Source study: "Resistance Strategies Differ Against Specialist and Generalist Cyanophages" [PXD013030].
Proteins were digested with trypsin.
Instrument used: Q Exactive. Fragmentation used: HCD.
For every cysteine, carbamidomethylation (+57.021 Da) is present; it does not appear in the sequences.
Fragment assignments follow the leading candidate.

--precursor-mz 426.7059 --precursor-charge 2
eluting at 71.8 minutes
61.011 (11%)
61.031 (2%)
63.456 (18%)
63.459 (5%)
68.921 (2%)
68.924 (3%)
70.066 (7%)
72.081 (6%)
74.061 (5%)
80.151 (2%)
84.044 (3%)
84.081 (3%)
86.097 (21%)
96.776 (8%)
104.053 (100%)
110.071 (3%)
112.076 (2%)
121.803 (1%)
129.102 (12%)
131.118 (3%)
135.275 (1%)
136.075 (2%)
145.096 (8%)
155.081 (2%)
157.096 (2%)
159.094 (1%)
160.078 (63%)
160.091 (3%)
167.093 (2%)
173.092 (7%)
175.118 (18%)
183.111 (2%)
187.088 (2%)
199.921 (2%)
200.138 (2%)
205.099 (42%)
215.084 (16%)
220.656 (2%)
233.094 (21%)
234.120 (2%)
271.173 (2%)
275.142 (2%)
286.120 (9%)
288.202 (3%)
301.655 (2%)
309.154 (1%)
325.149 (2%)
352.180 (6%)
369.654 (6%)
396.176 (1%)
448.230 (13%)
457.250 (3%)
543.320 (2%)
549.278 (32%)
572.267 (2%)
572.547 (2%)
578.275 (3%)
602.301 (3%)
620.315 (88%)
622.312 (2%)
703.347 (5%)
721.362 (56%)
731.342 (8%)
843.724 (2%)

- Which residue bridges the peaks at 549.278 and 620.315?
  For a gap of 71.037, the match is alanine (A), with residue mass 71.037.

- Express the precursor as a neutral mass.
  In daltons, 851.397, from (m/z − 1.00728) × 2.

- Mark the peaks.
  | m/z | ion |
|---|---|
| 175.118 | y_1 +R |
| 288.202 | y_2 +L |
| 448.230 | y_3 +C |
| 549.278 | y_4 +T |
| 275.142 | y_4^2+ |
| 620.315 | y_5 +A |
| 721.362 | y_6 +T |
| 233.094 | b_2 +MT |
| 271.173 | y_2-NH3 |
| 602.301 | y_5-H2O |
| 301.655 | y_5-H2O^2+ |
| 703.347 | y_6-H2O |
| 352.180 | y_6-H2O^2+ |
| 215.084 | b_2-H2O |
| 286.120 | b_3-H2O |
| 205.099 | a_2 |
| 145.096 | int. TA-CO |
| 155.081 | int. TA-H2O |
| 173.092 | int. TA |
| 74.061 | imm. T |
| 86.097 | imm. L/I |
| 104.053 | imm. M |

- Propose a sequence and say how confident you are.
  MTATCLR (prob. 0.99)

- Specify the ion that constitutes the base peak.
  m/z 104.053 is due to imm. M, that is, the immonium ion of methionine.